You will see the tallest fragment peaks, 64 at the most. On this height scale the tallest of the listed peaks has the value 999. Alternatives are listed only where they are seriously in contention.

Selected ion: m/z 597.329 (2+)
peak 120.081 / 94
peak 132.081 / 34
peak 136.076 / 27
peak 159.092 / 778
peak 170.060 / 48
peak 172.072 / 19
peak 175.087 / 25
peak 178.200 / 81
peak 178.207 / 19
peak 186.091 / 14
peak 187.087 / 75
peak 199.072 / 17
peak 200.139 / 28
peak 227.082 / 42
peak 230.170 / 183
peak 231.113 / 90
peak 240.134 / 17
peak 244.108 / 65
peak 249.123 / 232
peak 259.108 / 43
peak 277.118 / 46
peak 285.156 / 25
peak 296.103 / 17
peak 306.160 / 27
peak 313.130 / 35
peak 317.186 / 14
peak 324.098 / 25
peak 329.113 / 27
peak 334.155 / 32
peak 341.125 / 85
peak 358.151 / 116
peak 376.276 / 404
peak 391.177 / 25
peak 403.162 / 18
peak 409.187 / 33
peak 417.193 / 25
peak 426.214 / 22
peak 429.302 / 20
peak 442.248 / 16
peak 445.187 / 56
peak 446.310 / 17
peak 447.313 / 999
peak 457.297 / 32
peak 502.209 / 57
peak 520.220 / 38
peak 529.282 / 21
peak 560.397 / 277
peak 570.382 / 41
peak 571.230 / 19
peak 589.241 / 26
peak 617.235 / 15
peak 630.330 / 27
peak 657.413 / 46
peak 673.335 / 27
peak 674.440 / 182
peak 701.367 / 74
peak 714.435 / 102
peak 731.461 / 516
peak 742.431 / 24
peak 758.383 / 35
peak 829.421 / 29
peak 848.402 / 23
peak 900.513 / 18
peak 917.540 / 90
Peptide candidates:
1. EFWGNIAK[TMT6plex] | 99%
Monoisotopic mass: 1192.6443 Da
Share of listed intensity explained: 79%
Backbone bonds with an ion: 6 of 7
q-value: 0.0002
Residues the ladder does not order: E1-F2
Assigned peaks: y1 +K[TMT6plex] 376.276, y2 +A 447.313, y3 +I 560.397, y4 +N 674.440, y5 +G 731.461, y6 +W 917.540, b2 +EF 277.118, b4 +WG 520.220, y2-H2O 429.302, y4-NH3 657.413, y5-NH3 714.435, y6-NH3 900.513, b2-H2O 259.108, b3-H2O 445.187, b4-H2O 502.209, b5-NH3 617.235, a2 249.123, internal GN 172.072, internal WG 244.108, internal GNI 285.156, internal FW-CO 306.160, internal FW 334.155, internal WGN 358.151, internal FWG 391.177, Imm-F 120.081, Imm-W 159.092, tag ion 230.170

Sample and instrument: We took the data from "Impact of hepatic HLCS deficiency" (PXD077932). Sample organism: Mus musculus. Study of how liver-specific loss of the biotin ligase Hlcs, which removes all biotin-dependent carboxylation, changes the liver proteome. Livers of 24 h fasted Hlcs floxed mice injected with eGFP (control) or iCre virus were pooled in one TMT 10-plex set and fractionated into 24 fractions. Sample details: run type: fraction series; material: liver; genotype: Hlcs floxed; time: 24 h fasted; tmt mix: eGFP-injected control and iCre-injected Hlcs liver knockout; fraction: 1. The enzyme used for digestion was trypsin. Spectra were recorded on Orbitrap Fusion Lumos using HCD fragmentation.